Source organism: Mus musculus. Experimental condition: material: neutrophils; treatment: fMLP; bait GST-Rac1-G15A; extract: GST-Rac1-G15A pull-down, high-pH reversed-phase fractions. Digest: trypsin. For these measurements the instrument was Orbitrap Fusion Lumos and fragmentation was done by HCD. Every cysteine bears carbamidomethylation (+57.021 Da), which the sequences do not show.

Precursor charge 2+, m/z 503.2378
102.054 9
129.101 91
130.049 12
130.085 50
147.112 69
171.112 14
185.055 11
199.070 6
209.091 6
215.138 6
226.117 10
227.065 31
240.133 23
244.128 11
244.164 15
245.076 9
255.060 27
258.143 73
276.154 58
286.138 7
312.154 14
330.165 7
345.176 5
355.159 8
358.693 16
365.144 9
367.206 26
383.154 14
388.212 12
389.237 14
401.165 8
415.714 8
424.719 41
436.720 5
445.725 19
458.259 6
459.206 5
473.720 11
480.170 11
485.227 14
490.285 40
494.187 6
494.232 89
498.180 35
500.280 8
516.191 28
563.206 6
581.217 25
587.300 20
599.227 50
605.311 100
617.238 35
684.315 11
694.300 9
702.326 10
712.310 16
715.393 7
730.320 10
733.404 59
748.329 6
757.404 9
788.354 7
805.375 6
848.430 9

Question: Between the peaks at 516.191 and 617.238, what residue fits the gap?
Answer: With a residue mass of 101.048, threonine (T) matches the gap of 101.047.

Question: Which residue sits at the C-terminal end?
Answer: K, that is, lysine.

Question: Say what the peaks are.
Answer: {"y1": 147.112, "y2": 276.154, "y3": 389.237, "y4": 490.285, "y5": 605.311, "y6": 733.404, "y6(2+)": 367.206, "y7": 848.430, "y7(2+)": 424.719, "b3": 401.165, "b4": 516.191, "b5": 617.238, "b6": 730.320, "y1-H2O": 129.101, "y1-NH3": 130.085, "y2-H2O": 258.143, "y5-H2O": 587.300, "y6-H2O": 715.393, "y6-NH3(2+)": 358.693, "y7-H2O(2+)": 415.714, "b2-H2O": 255.060, "b3-H2O": 383.154, "b4-H2O": 498.180, "b5-H2O": 599.227, "b6-H2O": 712.310, "a1": 130.049, "a2": 245.076, "a6": 702.326, "parent-H2O(2+)": 494.232, "internal TI": 215.138, "internal DK": 244.128, "internal DTI-H2O": 312.154, "internal DTI": 330.165, "internal KDT": 345.176, "internal KDTI": 458.259, "internal DTIE": 459.206, "imm. E": 102.054}

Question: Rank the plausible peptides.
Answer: (ac)-DDKDTIEK [0.90]

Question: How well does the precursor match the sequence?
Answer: The calculated value is m/z 503.2404, and the resulting error is -5.1 ppm.